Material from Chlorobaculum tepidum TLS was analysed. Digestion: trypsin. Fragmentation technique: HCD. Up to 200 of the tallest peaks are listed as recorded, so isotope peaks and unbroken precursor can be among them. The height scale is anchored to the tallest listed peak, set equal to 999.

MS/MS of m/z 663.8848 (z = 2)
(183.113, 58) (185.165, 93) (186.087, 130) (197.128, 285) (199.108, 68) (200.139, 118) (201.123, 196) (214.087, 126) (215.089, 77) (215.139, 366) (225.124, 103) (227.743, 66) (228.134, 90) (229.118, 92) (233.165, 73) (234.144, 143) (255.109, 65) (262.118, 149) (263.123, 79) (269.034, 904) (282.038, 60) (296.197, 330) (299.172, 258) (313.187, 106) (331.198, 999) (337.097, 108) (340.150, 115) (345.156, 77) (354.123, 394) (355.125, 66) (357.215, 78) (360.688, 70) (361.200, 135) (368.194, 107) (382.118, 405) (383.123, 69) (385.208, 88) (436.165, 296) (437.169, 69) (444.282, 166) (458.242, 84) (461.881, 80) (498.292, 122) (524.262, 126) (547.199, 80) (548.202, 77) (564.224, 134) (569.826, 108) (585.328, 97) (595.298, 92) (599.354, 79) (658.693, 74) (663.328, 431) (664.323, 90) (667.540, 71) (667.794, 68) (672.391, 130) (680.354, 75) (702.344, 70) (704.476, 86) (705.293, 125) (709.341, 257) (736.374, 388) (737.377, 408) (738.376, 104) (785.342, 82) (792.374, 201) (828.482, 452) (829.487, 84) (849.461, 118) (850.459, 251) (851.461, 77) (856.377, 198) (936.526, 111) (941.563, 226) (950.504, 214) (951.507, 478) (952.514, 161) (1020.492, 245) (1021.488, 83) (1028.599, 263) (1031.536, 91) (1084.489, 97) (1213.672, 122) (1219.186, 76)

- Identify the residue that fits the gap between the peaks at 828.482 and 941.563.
  The gap is 113.081, which matches leucine or isoleucine (L/I), residue mass 113.084.

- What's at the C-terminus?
  K, lysine.

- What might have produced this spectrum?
  LGQSLGVDLLPSK, near certain, 99%

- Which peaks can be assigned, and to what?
  234.144,y2
331.198,y3
444.282,y4
672.391,y6
828.482,y8
941.563,y9
1028.599,y10
1213.672,y12
299.172,b3
313.187,y3-H2O
569.826,y11-H2O 2+
368.194,b4-H2O
357.215,internal-SLGV
385.208,internal-LGVD
829.487,y8 iso1
Probable second peptide in the scan: GGFITIGFQGTAR (2+), giving b3 262.118, y7 736.374, y8 849.461, y9 950.504